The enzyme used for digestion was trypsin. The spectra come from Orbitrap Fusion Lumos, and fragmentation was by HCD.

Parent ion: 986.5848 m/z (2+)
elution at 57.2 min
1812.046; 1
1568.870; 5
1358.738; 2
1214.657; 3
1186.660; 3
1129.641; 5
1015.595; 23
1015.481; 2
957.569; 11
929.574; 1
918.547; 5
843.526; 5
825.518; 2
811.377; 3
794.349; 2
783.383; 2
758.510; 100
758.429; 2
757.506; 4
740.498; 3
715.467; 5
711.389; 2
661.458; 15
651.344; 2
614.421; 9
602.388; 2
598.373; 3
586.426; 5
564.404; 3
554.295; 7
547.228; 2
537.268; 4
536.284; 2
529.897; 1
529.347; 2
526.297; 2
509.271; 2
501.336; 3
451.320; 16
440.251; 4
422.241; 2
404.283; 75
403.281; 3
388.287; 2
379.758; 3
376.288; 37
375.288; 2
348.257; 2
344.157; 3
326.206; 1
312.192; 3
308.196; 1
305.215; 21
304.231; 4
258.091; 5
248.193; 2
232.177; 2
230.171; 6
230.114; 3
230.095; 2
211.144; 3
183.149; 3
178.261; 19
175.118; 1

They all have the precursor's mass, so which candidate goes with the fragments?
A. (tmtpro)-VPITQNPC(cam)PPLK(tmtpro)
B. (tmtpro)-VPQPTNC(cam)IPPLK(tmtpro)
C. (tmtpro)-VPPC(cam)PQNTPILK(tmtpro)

A
How many b and y ions match? 16 for A, 8 for B and 6 for C.

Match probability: 0.99
Peaks accounted for: y1 at 451.320, y2 at 564.404, y3 at 661.458, y4 at 758.510, y5 at 918.547, y6 at 1015.595, y7 at 1129.641, y9 at 1358.738, y11 at 1568.870, b1 at 404.283, b2 at 501.336, b3 at 614.421, b4 at 715.467, b5 at 843.526, b6 at 957.569, b8 at 1214.657, y4-H2O at 740.498, b5-H2O at 825.518, a1 at 376.288, a3 at 586.426, a6 at 929.574, a8 at 1186.660, internal PI-CO at 183.149, internal PI at 211.144, internal PC(cam)-CO at 230.095, internal TQ at 230.114, internal PC(cam) at 258.091, internal PPL at 308.196, internal PIT at 312.192, internal TQN at 344.157, internal PITQ at 440.251, internal PITQN at 554.295, internal PITQNP at 651.344, intact tag at 305.215